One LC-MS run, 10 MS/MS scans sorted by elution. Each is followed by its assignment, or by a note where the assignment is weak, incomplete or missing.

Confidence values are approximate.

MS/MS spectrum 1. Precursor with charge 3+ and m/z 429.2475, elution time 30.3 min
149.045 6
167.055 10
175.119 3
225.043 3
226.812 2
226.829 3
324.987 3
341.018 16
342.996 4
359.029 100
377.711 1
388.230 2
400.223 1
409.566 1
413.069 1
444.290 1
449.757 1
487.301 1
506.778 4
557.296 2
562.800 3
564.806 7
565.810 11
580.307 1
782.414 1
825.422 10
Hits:
1. [TMTpro]-RPD[Dehydrated]GSVNVR (confidence 0.25)
2. [TMTpro]-RPDGS[Dehydrated]VNVR (confidence 0.10)
Ion assignments for the leading candidate: {"175.119": "y_1", "388.230": "y_3", "400.223": "b_5++", "449.757": "b_6++", "487.301": "y_4", "506.778": "b_7++", "782.414": "b_5-NH3", "825.422": "y_8"}

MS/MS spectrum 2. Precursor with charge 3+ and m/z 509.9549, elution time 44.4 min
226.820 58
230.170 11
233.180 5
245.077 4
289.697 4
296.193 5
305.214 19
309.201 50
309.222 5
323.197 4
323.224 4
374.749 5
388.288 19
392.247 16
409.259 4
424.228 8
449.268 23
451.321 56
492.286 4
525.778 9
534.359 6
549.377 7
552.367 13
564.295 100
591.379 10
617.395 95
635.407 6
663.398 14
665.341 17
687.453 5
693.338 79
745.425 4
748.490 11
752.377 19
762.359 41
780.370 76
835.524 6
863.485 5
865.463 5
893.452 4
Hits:
1. [TMTpro]-SGDESLT[Dehydrated]TK[TMTpro] (confidence 0.85)
Modifications: a TMTpro tag on the N-terminus, dehydration on T7 and a TMTpro tag on K9
Elemental formula: C53[13C]14H112N12[15N]4O23
Monoisotopic mass: 1526.8437 Da
Ion assignments: {"245.077": "int DE", "305.214": "whole tag", "309.201": "y_3-H2O++", "374.749": "y_4++", "392.247": "b_1", "409.259": "y_5-H2O++", "449.268": "b_2", "451.321": "y_1", "534.359": "y_2-H2O", "552.367": "y_2", "564.295": "b_3", "617.395": "y_3-H2O", "635.407": "y_3", "665.341": "a_4", "693.338": "b_4", "748.490": "y_4", "752.377": "a_5", "762.359": "b_5-H2O", "780.370": "b_5", "835.524": "y_5", "865.463": "a_6", "893.452": "b_6"}

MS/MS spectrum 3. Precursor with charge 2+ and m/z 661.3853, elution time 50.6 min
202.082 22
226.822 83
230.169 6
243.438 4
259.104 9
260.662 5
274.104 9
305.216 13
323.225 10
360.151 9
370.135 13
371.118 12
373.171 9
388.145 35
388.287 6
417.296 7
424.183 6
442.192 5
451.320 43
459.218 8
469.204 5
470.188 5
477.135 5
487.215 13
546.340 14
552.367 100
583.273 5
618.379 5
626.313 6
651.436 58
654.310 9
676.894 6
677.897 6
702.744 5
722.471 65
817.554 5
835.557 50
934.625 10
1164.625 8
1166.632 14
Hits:
1. NSGEVLAVTK[TMTpro] (confidence 0.99)
Modifications: a TMTpro tag on K10
Elemental formula: C51[13C]7H101N13[15N]2O19
Monoisotopic mass: 1320.7574 Da
Ion assignments: {"202.082": "b_2", "259.104": "b_3", "274.104": "int SGE", "305.216": "whole tag", "360.151": "a_4", "370.135": "b_4-H2O", "371.118": "b_4-NH3", "373.171": "int SGEV", "388.145": "b_4", "451.320": "y_1", "459.218": "a_5", "469.204": "b_5-H2O", "470.188": "b_5-NH3", "487.215": "b_5", "552.367": "y_2", "583.273": "b_6-NH3", "651.436": "y_3", "654.310": "b_7-NH3", "722.471": "y_4", "817.554": "y_5-H2O", "835.557": "y_5", "934.625": "y_6"}

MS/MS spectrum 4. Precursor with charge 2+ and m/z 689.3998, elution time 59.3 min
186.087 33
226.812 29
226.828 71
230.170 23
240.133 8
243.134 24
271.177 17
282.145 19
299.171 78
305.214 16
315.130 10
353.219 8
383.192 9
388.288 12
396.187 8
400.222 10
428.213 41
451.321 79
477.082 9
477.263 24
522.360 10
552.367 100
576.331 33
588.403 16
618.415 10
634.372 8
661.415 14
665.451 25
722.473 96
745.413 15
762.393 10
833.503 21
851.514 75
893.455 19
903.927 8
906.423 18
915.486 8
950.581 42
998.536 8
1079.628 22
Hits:
1. NALEVEGLTK[TMTpro] (confidence 0.99)
Modifications: a TMTpro tag on K10
Elemental formula: C54[13C]7H105N13[15N]2O20
Monoisotopic mass: 1376.7836 Da
Ion assignments: {"186.087": "b_2", "243.134": "int LE", "271.177": "a_3", "282.145": "b_3-NH3", "299.171": "b_3", "305.214": "whole tag", "400.222": "a_4", "428.213": "b_4", "451.321": "y_1", "552.367": "y_2", "665.451": "y_3", "722.473": "y_4", "833.503": "y_5-H2O", "851.514": "y_5", "950.581": "y_6", "1079.628": "y_7"}

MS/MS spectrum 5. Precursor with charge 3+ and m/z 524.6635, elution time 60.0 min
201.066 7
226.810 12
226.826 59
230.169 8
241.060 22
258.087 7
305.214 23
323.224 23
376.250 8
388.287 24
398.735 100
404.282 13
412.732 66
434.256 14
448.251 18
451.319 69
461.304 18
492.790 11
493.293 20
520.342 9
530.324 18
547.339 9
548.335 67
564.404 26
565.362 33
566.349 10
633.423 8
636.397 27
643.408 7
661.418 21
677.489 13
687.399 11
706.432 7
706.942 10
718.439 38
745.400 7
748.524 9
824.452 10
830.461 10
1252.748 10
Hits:
1. [TMTpro]-ELT[Dehydrated]GHALLK[TMTpro] (confidence 0.85)
Modifications: a TMTpro tag on the N-terminus, dehydration on T3 and a TMTpro tag on K9
Elemental formula: C60[13C]14H124N14[15N]4O18
Monoisotopic mass: 1570.9692 Da
Ion assignments: {"305.214": "whole tag", "412.732": "b_5++", "434.256": "b_1", "448.251": "b_6++", "451.319": "y_1", "547.339": "b_2", "564.404": "y_2", "677.489": "y_3", "687.399": "b_4", "748.524": "y_4", "824.452": "b_5"}

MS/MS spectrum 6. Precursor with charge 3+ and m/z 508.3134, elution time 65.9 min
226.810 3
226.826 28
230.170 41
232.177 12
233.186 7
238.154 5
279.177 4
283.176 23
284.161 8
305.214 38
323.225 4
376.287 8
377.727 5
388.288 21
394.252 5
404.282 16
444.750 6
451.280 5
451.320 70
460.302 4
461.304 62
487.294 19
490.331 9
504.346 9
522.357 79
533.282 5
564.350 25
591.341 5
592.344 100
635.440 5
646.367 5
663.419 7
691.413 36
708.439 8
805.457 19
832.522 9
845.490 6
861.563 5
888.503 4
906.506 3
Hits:
1. [TMTpro]-VGMVNT[Dehydrated]LAK[TMTpro] (confidence 0.90)
Modifications: a TMTpro tag on the N-terminus, dehydration on T6 and a TMTpro tag on K9
Elemental formula: C56[13C]14H121N13[15N]4O17S
Monoisotopic mass: 1521.9198 Da
Ion assignments: {"305.214": "whole tag", "376.287": "a_1", "404.282": "b_1", "451.320": "y_1", "461.304": "b_2", "504.346": "y_2-H2O", "522.357": "y_2", "564.350": "a_3", "592.344": "b_3", "635.440": "y_3", "663.419": "a_4", "691.413": "b_4", "805.457": "b_5", "832.522": "y_5"}

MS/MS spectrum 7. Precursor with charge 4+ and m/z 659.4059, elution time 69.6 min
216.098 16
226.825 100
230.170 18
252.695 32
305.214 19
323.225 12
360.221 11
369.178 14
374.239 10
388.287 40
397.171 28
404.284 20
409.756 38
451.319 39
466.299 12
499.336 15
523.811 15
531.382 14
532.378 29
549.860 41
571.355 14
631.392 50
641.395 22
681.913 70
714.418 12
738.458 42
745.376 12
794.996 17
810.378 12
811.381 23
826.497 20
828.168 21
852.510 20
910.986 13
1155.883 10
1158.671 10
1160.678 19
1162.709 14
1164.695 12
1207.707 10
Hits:
1. K[TMTpro]VSQALDILTYTNK[TMTpro]K[TMTpro] (confidence 0.98)
Modifications: a TMTpro tag on K1, a TMTpro tag on K14 and a TMTpro tag on K15
Elemental formula: C101[13C]21H207N23[15N]6O33
Monoisotopic mass: 2633.5938 Da
Ion assignments: {"216.098": "int SQ", "305.214": "whole tag", "374.239": "b_4++", "409.756": "b_5++", "451.319": "y_1", "466.299": "b_6++", "499.336": "y_3++", "523.811": "b_7++", "532.378": "b_2", "549.860": "y_4++", "571.355": "b_8-H2O++", "631.392": "y_5++", "681.913": "y_6++", "738.458": "y_7++", "794.996": "y_8++", "852.510": "y_9++"}

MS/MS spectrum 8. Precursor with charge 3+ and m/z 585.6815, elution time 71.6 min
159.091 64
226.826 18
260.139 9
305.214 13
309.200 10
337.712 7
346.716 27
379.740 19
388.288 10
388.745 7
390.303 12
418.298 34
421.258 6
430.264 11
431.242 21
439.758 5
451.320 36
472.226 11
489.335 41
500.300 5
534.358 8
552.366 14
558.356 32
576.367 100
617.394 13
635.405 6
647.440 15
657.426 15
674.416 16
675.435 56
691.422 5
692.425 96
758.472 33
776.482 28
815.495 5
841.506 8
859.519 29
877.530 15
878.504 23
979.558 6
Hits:
1. [TMTpro]-IASVTTWGT[Dehydrated]TK[TMTpro] (confidence 0.85)
2. [TMTpro]-IASVTTWGTT[Dehydrated]K[TMTpro] (confidence 0.05)
Modifications: a TMTpro tag on the N-terminus, dehydration on T9 and a TMTpro tag on K11
Elemental formula: C68[13C]14H133N15[15N]4O22
Monoisotopic mass: 1754.0224 Da
Ion assignments for the leading candidate: {"159.091": "immonium W", "305.214": "whole tag", "309.200": "y_3-H2O++", "337.712": "y_4-H2O++", "346.716": "y_4++", "390.303": "a_1", "418.298": "b_1", "431.242": "y_5-NH3++", "439.758": "y_5++", "451.320": "y_1", "489.335": "b_2", "534.358": "y_2-H2O", "552.366": "y_2", "558.356": "b_3-H2O", "576.367": "b_3", "617.394": "y_3-H2O", "635.405": "y_3", "647.440": "a_4", "657.426": "b_4-H2O", "674.416": "y_4-H2O", "675.435": "b_4", "692.425": "y_4", "758.472": "b_5-H2O", "776.482": "b_5", "859.519": "b_6-H2O", "877.530": "b_6", "878.504": "y_5", "979.558": "y_6"}

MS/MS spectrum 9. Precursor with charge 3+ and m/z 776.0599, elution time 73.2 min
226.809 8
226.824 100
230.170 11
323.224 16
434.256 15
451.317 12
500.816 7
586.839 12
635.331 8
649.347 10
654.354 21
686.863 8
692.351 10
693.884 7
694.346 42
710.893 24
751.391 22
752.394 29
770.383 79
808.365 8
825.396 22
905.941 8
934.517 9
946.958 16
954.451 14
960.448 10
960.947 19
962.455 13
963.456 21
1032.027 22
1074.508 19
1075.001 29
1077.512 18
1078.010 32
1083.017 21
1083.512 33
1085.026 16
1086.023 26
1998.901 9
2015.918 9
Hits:
1. [TMTpro]-EGGSGFDK[TMTpro]DITLDDLN + a sodium ion in place of a proton (+21.982 Da) (site open) (confidence 0.40)
Ion assignments: {"434.256": "b_1", "635.331": "b_4", "686.863": "y_9++", "692.351": "b_5", "693.884": "b_8++", "751.391": "b_9++", "770.383": "parent-NH3+++", "808.365": "y_7-NH3", "825.396": "y_7", "946.958": "y_15++", "954.451": "b_7"}

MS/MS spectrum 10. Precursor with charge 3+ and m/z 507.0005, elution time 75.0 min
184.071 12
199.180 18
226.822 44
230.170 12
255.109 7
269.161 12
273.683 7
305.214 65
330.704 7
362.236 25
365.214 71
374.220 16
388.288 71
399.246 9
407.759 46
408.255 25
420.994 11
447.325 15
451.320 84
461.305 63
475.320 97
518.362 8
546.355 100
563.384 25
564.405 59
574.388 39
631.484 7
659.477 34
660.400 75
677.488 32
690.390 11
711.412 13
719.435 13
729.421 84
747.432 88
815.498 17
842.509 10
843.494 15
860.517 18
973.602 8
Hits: unknown

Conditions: The protein sample was treated with trypsin for digestion. Tandem mass spectra were obtained on Orbitrap Fusion Lumos.